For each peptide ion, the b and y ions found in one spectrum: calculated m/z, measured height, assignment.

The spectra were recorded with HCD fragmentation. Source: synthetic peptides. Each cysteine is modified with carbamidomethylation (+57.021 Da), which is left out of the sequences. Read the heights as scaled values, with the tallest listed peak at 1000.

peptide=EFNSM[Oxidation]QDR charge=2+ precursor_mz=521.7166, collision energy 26
766.315, int 1000 "y6"
652.272, int 999 "y5"
418.204, int 614 "y3"
383.661, int 561 "y6(2+)"
175.119, int 484 "y1"
277.118, int 442 "b2"
290.146, int 419 "y2"
565.240, int 411 "y4"
326.640, int 306 "y5(2+)"

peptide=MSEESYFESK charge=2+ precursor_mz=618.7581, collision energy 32
1105.468, int 1000 "y9"
760.351, int 742 "y6"
889.394, int 597 "y7"
510.256, int 593 "y4"
1018.436, int 533 "y8"
234.145, int 495 "y2"
219.080, int 413 "b2"
363.187, int 393 "y3"
673.319, int 311 "y5"
147.113, int 225 "y1"
348.122, int 92 "b3"
477.165, int 28 "b4"

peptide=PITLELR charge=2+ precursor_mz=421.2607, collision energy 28
631.377, int 1000 "y5"
744.461, int 270 "y6"
211.144, int 219 "b2"
288.203, int 130 "y2"
530.330, int 112 "y4"
312.192, int 63 "b3"
417.246, int 62 "y3"
175.119, int 56 "y1"
554.318, int 18 "b5"

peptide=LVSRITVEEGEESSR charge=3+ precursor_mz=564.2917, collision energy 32
739.858, int 1000 "y13(2+)"
664.290, int 729 "y6"
793.332, int 443 "y7"
478.226, int 405 "y4"
898.536, int 350 "b8"
789.392, int 322 "y14(2+)"
769.493, int 312 "b7"
349.183, int 280 "y3"
670.425, int 268 "b6"
922.375, int 243 "y8"
607.268, int 178 "y5"
213.160, int 153 "b2"
1027.578, int 93 "b9"
175.119, int 76 "y1"
262.151, int 67 "y2"
1084.600, int 59 "b10"
456.293, int 52 "b4"
1021.443, int 48 "y9"
335.716, int 41 "b6(2+)"
569.377, int 38 "b5"
1213.642, int 9 "b11"
696.342, int 8 "y12(2+)"